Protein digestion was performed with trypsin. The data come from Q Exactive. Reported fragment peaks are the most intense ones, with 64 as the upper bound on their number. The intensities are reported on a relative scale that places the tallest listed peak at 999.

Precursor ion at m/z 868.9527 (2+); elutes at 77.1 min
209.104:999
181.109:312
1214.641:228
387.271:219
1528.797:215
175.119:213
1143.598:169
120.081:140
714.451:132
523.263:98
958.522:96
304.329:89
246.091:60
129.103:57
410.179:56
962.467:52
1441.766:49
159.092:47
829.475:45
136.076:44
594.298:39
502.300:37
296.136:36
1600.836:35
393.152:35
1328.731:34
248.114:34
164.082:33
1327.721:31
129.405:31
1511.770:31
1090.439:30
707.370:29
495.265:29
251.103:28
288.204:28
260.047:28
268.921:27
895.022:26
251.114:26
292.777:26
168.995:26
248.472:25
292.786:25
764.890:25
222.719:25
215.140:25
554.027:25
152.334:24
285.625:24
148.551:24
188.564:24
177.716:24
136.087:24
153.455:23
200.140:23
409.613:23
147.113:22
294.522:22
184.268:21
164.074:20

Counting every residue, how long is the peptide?
16 residues.

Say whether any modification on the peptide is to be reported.
Nope.

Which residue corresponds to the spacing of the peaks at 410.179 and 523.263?
Subtraction gives 113.084, which matches the residue mass of leucine or isoleucine (L/I) (113.084).

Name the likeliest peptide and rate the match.
HASNLANAEDIVDVLR
How sure: secure, 99%

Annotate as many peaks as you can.
209.104: b2; 181.109: a2; 1214.641: y11; 387.271: y3; 1528.797: y14; 175.119: y1; 1143.598: y10; 714.451: y6; 523.263: b5; 958.522: y8; 410.179: b4; 1441.766: y13; 829.475: y7; 594.298: b6; 502.300: y4; 296.136: b3; 393.152: b4-NH3; 1328.731: y12 isotope; 1327.721: y12; 1511.770: y14-NH3; 495.265: a5; 288.204: y2